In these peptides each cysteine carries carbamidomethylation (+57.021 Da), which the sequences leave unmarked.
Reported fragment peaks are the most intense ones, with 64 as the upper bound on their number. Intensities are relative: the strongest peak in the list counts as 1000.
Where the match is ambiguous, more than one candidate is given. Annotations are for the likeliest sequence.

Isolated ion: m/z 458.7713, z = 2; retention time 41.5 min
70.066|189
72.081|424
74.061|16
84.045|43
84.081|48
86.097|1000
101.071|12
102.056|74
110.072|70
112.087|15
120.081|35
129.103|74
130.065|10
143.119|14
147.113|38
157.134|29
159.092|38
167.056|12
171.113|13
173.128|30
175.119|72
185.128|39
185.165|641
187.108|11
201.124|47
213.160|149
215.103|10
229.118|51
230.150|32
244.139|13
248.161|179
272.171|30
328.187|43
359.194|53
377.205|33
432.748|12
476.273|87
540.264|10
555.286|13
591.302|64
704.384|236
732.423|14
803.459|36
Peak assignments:
147.113 y1
248.161 y2
377.205 y3
476.273 y4
591.302 y5
704.384 y6
803.459 y7
213.160 b2
129.103 y1-18
230.150 y2-18
359.194 y3-18
185.165 a2
187.108 int. DV-28
201.124 int. LD-28
215.103 int. DV
229.118 int. LD
328.187 int. VLD
72.081 imm(V)
74.061 imm(T)
84.045 imm(E-18)
84.081 imm(K-17)
86.097 imm(L/I)
102.056 imm(E)
Sequence: LVLDVETK, 99%
PTMs: none
Formula: C41H73N9O14
Error: +0.4 ppm
Backbone bonds with an ion: 7 of 7
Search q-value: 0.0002
Protein: DNA-directed RNA polymerase subunit alpha (NMQ05_14460, A0ACD4B485)
Observed mass: 915.528 Da
Residues whose order the peaks leave open: none

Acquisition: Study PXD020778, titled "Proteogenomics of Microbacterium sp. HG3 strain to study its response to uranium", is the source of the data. The specimen is from Microbacterium sp. The sample: strain: HG3. The sample was digested using trypsin. Spectra were acquired on Q Exactive HF.